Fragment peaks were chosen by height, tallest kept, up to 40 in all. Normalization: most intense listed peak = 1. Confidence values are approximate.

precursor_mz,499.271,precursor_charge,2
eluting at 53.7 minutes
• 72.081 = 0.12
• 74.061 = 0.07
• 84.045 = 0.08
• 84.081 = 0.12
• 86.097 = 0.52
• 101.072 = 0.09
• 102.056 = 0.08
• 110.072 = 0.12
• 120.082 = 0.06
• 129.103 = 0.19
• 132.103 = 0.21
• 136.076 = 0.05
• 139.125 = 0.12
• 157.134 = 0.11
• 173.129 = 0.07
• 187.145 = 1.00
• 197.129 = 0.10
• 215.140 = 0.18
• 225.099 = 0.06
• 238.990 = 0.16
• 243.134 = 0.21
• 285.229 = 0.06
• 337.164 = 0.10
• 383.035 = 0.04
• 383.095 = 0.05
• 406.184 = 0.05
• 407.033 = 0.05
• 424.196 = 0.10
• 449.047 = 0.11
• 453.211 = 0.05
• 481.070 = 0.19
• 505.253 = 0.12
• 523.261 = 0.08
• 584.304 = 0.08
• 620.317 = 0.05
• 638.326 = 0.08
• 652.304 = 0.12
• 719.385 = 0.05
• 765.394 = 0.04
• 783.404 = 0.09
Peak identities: 72.081 [imm(V)], 74.061 [a(1)], 84.045 [imm(E-H2O)], 86.097 [imm(L/I)], 101.072 [imm(Q)], 102.056 [imm(E)], 110.072 [imm(H)], 132.103 [y(1)], 187.145 [a(2)], 197.129 [b(2)-H2O], 215.140 [b(2)], 225.099 [internal HS], 243.134 [y(2)-H2O], 337.164 [internal AQH], 424.196 [internal AQHS], 453.211 [internal HSVE], 584.304 [y(5)], 620.317 [b(6)-H2O], 638.326 [b(6)], 719.385 [b(7)-H2O], 765.394 [y(7)-H2O], 783.404 [y(7)]
Candidate sequences:
1. TLAQHSVEL: almost certain, 98%
Modified residues: none
Theoretical neutral mass: 996.5240 Da
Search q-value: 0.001
Protein's organism: Homo sapiens
Precursor neutral mass: 996.527 Da
Order not fixed by the main ion series: T1-L2, A3-Q4, H5-S6, V7-E8

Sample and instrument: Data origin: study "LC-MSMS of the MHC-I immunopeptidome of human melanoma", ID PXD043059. The sample was sourced from Homo sapiens. The sample: extract: MHC class I immunoprecipitated peptides. Note that the peptides were measured with no protease digestion. Source instrument: orbitrap.